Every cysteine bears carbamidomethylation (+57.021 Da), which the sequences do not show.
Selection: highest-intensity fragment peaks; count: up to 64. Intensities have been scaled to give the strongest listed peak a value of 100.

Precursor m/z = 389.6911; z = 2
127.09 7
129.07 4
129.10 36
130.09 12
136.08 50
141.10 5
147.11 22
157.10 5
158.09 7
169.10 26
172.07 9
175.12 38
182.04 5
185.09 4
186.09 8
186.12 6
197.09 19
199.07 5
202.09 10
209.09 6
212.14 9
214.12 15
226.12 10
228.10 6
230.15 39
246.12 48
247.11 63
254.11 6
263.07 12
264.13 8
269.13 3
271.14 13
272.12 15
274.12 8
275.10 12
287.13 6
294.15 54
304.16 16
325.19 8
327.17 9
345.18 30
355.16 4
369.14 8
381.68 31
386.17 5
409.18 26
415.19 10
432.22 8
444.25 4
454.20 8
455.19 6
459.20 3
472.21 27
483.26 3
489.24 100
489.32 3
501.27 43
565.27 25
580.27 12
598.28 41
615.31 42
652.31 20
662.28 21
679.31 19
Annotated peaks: y1 at 147.11; y2 at 294.15; y3 at 409.18; y5 at 565.27; y6 at 679.31; b2 at 214.12; b3 at 271.14; y1-H2O at 129.10; y1-NH3 at 130.09; y2-CH4SO at 230.15; y3-CH4SO at 345.18; y4-CH4SO at 444.25; y5-CH4SO at 501.27; y6-CH4SO at 615.31; y6-NH3 at 662.28; b2-NH3 at 197.09; b3-NH3 at 254.11; a2 at 186.12; int(GVD) at 272.12; int(NGVD) at 386.17
Putative peptide: VNGVDM[Oxidation]K (0.99)
Calculated mass: 777.3691 Da
Precursor mass error: -1.9 ppm
Bonds covered: 6 of 6
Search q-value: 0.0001
Protein match: Mucin-2 (Fcgbpl1, E9PVG8)
Residues: 913-919
Taxon: Mus musculus
Neutral mass: 777.368 Da
Order not shown by the fragments: none

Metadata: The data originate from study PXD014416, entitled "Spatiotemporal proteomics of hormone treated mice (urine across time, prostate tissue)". The analysed material came from Mus musculus. Experimental condition: material: prostate; treatment: untreated; time: 8 weeks. Cleaved with trypsin. These are HCD spectra acquired on Q Exactive.